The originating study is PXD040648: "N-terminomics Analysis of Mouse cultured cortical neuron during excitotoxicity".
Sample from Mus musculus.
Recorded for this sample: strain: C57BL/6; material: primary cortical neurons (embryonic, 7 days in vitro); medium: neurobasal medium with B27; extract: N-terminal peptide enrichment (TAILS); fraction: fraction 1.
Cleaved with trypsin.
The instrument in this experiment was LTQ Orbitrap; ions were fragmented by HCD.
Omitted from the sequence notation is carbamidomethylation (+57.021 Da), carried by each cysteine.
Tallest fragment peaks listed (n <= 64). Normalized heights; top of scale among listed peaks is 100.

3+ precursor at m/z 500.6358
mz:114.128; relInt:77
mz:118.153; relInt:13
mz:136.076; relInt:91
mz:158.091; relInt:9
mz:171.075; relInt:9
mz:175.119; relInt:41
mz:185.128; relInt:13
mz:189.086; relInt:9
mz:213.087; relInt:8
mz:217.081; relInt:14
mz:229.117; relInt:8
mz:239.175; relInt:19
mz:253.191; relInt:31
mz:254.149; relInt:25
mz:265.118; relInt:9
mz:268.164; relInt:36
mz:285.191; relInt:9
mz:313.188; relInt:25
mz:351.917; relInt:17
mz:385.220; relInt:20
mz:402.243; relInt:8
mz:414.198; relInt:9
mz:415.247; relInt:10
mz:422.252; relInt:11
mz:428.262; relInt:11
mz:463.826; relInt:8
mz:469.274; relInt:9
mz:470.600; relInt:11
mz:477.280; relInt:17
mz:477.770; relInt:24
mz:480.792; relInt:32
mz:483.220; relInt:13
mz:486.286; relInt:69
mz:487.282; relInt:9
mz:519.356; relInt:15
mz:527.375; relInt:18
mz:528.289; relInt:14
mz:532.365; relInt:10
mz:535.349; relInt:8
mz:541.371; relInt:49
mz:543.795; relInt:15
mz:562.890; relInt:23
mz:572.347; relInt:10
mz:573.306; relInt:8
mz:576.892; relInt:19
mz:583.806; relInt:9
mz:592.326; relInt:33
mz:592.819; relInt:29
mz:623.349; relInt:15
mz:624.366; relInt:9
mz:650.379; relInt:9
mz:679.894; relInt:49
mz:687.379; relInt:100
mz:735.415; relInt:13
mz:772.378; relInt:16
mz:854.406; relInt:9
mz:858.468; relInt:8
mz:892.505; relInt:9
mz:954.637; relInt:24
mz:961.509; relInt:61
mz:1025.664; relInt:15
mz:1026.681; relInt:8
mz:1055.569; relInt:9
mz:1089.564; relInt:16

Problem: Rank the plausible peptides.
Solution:
1. (me2)-IIK(me2)QPEYAVVQR, probability 90%

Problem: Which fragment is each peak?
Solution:
136.08 immonium Y
114.13 a1
961.51 y8
679.89 y11²⁺
175.12 y1
385.22 y3-NH3
1089.56 y9
623.35 y10²⁺
735.42 y6
572.35 y5
158.09 y1-NH3
402.24 y3

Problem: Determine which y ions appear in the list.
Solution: y1, y3, y5, y6, y8, y9, y10 and y11.

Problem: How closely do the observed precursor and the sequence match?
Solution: That is an error of -1.1 ppm, since the calculated m/z is 500.6363.

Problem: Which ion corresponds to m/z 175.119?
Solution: That peak, m/z 175.119, is y1: the last residue (R), charge 1+.

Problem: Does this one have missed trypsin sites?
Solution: Missed sites: 0.